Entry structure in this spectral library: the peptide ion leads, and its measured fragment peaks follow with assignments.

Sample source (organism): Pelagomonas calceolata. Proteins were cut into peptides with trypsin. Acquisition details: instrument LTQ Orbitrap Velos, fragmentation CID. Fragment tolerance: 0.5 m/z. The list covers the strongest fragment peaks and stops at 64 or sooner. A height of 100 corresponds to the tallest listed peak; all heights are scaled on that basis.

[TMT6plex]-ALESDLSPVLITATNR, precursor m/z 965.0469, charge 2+
[301.28,9] b1
[414.28,12] b2
[461.30,4] y4
[515.38,6] a3
[543.38,28] b3
[544.40,10]
[545.49,5]
[562.30,11] y5
[563.38,4] y5 isotope
[630.42,8] b4
[648.57,5]
[675.63,9] y6
[727.68,5]
[744.46,6]
[745.47,100] b5
[746.45,27] b5 isotope
[788.54,8] y7
[789.58,4] y7 isotope
[858.74,29] b6
[859.59,13] b6 isotope
[917.65,6] a7
[927.58,20] b7-H2O
[928.76,9] b7-H2O isotope
[934.54,4]
[984.70,30] y9
[985.70,17] y9 isotope
[986.69,5]
[1071.72,27] y10
[1072.71,18] y10 isotope
[1140.91,5]
[1141.76,17] b9
[1142.91,11] b9 isotope
[1168.07,6]
[1184.78,58] y11
[1185.79,43] y11 isotope
[1186.76,14]
[1254.91,11] b10
[1255.82,10] b10 isotope
[1257.04,4]
[1299.80,10] y12
[1301.01,6]
[1367.97,11] b11
[1368.95,10] b11 isotope
[1369.88,4]
[1386.83,20] y13
[1387.98,19] y13 isotope
[1388.82,7]
[1469.08,4] b12
[1469.90,4] b12 isotope
[1515.94,14] y14
[1517.05,11] y14 isotope
[1518.05,5]
[1629.08,12] y15
[1629.99,8] y15 isotope
[1630.97,5]
[1754.97,7] b15
[1756.19,5]
[1758.06,4]
[1771.23,6]
[1772.03,12]
[1773.05,14]
[1773.98,10]
[1775.23,10]
[1776.25,4]
Estimated confidence: 99%

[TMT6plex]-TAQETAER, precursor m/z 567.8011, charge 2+
[175.01,39]
[230.10,36]
[248.13,24]
[287.14,22] y2-NH3
[331.18,19] b1
[347.04,18]
[357.98,20]
[371.74,17]
[375.19,14] y3
[402.29,33] b2
[428.15,16]
[453.35,19]
[471.58,18]
[476.24,99] y4
[477.61,30]
[480.01,16]
[490.79,15]
[492.98,15]
[500.35,14]
[501.42,30]
[502.41,14]
[504.79,14]
[509.15,22]
[510.64,59]
[516.52,15]
[518.41,17]
[519.39,15]
[520.75,21]
[521.65,36]
[522.94,42]
[524.67,44]
[528.06,29]
[529.17,35]
[530.34,75] b3
[531.59,78]
[535.16,29]
[536.14,46]
[537.22,49]
[538.13,32]
[540.42,55]
[631.40,25] a4
[633.52,15]
[659.41,100] b4
[660.37,30] b4 isotope
[716.38,22] y6-NH3
[733.39,17] y6
[742.29,18]
[760.47,47] b5
[761.56,16] b5 isotope
[804.44,50] y7
[805.42,16] y7 isotope
[831.51,40] b6
[832.49,19] b6 isotope
[905.49,29]
[959.54,19]
[960.58,82] b7
[961.60,33] b7 isotope
[975.66,18]
[976.56,45]
[977.55,94]
[978.50,53]
[979.51,33]
[980.53,24]
[981.57,15]
Estimated confidence: 99%

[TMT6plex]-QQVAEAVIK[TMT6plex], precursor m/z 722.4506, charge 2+
[230.10,43]
[330.20,28] a1
[358.21,74] b1
[359.19,13] b1 isotope
[375.27,13]
[376.26,81] y1
[377.23,21] y1 isotope
[458.31,16] a2
[473.32,25]
[474.37,12]
[486.25,100] b2
[487.35,25] b2 isotope
[489.34,76] y2
[557.34,31] a3
[558.34,13]
[565.14,14]
[585.37,66] b3
[586.38,41]
[587.39,17]
[588.45,48] y3
[589.47,14] y3 isotope
[610.51,14]
[644.20,12]
[656.38,55] b4
[657.61,20]
[659.48,73] y4
[660.62,26] y4 isotope
[686.53,18]
[689.46,19]
[693.43,14]
[698.49,23]
[749.42,13]
[757.68,14]
[785.47,59] b5
[786.49,29] b5 isotope
[788.53,35] y5
[789.55,13] y5 isotope
[814.57,39]
[828.57,12]
[856.55,78] b6
[857.45,27] b6 isotope
[858.47,19]
[859.61,87] y6
[860.58,38] y6 isotope
[955.55,71] b7
[956.53,34] b7 isotope
[958.62,41] y7
[959.62,19] y7 isotope
[970.19,19]
[985.57,19]
[1068.66,45] b8
[1069.66,30] b8 isotope
[1084.60,16]
[1085.53,16]
[1086.70,34] y8
[1087.77,24] y8 isotope
[1214.73,16]
[1284.71,20]
[1285.71,44]
[1286.76,70]
[1287.76,52]
[1288.74,33]
[1289.82,26]
[1290.80,14]
Estimated confidence: 99%

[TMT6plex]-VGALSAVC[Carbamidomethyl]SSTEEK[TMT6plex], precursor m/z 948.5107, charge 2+
[329.42,20] b1
[376.21,33] y1
[386.19,29] b2
[429.37,20] a3
[457.27,79] b3
[458.43,14] b3 isotope
[505.34,48] y2
[542.41,19] a4
[570.40,59] b4
[571.57,16] b4 isotope
[634.54,21] y3
[639.48,17] b5-H2O
[657.49,46] b5
[658.54,12] b5 isotope
[710.50,26] b6-H2O
[728.50,64] b6
[729.55,13] b6 isotope
[735.44,20] y4
[822.69,52]
[827.57,62] b7
[828.80,29]
[895.79,17]
[896.73,12]
[902.90,18]
[904.06,17]
[909.59,46] y6
[911.69,16]
[912.43,11]
[916.45,11]
[917.71,11]
[987.60,17] b8
[988.66,11] b8 isotope
[1052.54,11] y7-NH3
[1069.59,100] y7
[1070.56,36] y7 isotope
[1071.55,12]
[1074.71,20] b9
[1075.77,11] b9 isotope
[1168.60,62] y8
[1169.72,35] y8 isotope
[1239.68,59] y9
[1240.79,20] y9 isotope
[1309.72,12] y10-NH3
[1326.75,83] y10
[1327.73,39] y10 isotope
[1328.69,13]
[1391.86,22] b12
[1392.80,16] b12 isotope
[1439.86,30] y11
[1440.79,24] y11 isotope
[1511.97,11]
[1520.91,26] b13
[1521.80,13] b13 isotope
[1567.79,43] y13
[1568.88,32] y13 isotope
[1569.95,15]
[1667.00,15]
[1668.12,13]
[1738.13,23]
[1738.98,48]
[1740.01,51]
[1741.14,27]
[1741.93,32]
[1742.97,23]
Estimated confidence: 99%

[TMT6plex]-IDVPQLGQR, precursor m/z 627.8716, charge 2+
[230.10,22]
[248.15,5]
[315.25,8] a1
[326.10,5]
[343.17,12] y3-NH3 or b1
[360.21,5] y3
[376.27,5]
[456.35,6] y4-NH3
[457.29,5]
[458.27,100] b2
[459.24,17] b2 isotope
[460.51,7]
[473.35,6] y4
[506.34,7]
[515.35,5]
[527.28,9]
[529.79,35]
[556.32,9]
[557.38,38] b3
[558.36,9] b3 isotope
[566.92,5]
[567.61,10]
[568.38,6]
[584.31,6] y5-NH3
[585.39,8]
[586.96,6]
[591.45,8]
[593.18,6]
[595.20,15]
[596.87,7]
[598.04,5]
[599.35,9]
[600.35,8]
[601.44,12] y5
[602.17,6]
[681.51,7]
[698.42,35] y6
[699.45,14] y6 isotope
[704.39,6]
[711.60,5]
[754.16,8]
[758.68,5]
[777.95,6]
[780.40,5] y7-NH3
[782.53,21] b5
[783.48,10] b5 isotope
[794.80,6]
[797.50,67] y7
[798.51,26] y7 isotope
[799.46,5]
[861.77,7]
[862.72,8]
[864.49,5]
[895.61,12] b6
[896.59,5] b6 isotope
[912.55,22] y8
[913.49,9] y8 isotope
[952.74,6] b7
[1080.68,7] b8
[1096.69,10]
[1097.67,19]
[1098.69,14]
[1099.68,10]
[1100.66,10]
Estimated confidence: 99%